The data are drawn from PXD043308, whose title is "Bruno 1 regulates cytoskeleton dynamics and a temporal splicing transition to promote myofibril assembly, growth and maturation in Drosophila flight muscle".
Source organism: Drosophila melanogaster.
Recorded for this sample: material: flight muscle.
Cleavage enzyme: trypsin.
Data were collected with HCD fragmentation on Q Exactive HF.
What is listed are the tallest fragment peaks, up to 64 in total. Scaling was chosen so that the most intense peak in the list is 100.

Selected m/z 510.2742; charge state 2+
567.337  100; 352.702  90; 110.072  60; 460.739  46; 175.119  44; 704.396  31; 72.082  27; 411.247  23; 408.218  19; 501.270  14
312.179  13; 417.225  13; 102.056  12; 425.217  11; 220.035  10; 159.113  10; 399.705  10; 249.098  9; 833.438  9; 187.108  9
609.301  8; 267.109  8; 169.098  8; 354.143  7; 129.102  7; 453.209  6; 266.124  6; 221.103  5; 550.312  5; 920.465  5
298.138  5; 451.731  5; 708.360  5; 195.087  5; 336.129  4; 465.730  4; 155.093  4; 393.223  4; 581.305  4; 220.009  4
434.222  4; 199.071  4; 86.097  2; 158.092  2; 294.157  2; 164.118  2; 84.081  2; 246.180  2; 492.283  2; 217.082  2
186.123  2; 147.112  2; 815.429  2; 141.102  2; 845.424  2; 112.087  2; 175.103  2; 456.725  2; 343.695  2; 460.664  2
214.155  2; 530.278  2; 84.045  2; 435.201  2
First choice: VSEHGVVHR
Certainty: 0.99
Modified residues: none
Elemental formula: C43H70N16O13
Calculated monoisotopic mass: 1018.5308 Da
Precursor error: +3.0 ppm
Share of listed intensity explained: 88%
Bonds covered: 7 of 8
Protein's organism: Drosophila melanogaster
Precursor neutral mass: 1018.534 Da
Peak labels: V immonium (72.082); E-H2O immonium (84.045); E immonium (102.056); H immonium (110.072); R-NH3 immonium (112.087); y1-NH3+ (158.092); a2+ (159.113); b2-H2O+ (169.098); y1+ (175.119); b2+ (187.108); int(HG) (195.087); int(SE-H2O) (199.071); int(SE) (217.082); int(EH-H2O) (249.098); int(EH) (267.109); int(HGV) (294.157); b3-H2O+ (298.138); y2+ (312.179); int(SEH-H2O) (336.129); y6++ (352.702); int(SEH) (354.143); int(HGVV) (393.223); y7-H2O++ (408.218); y3+ (411.247); y7++ (417.225); a4+ (425.217); b4-H2O+ (435.201); y8-H2O++ (451.731); b4+ (453.209); y8++ (460.739); p-H2O++ (501.270); y5-NH3+ (550.312); y5+ (567.337); a6+ (581.305); b6+ (609.301); y6+ (704.396); y7-H2O+ (815.429); y7+ (833.438); b8+ (845.424); y8+ (920.465)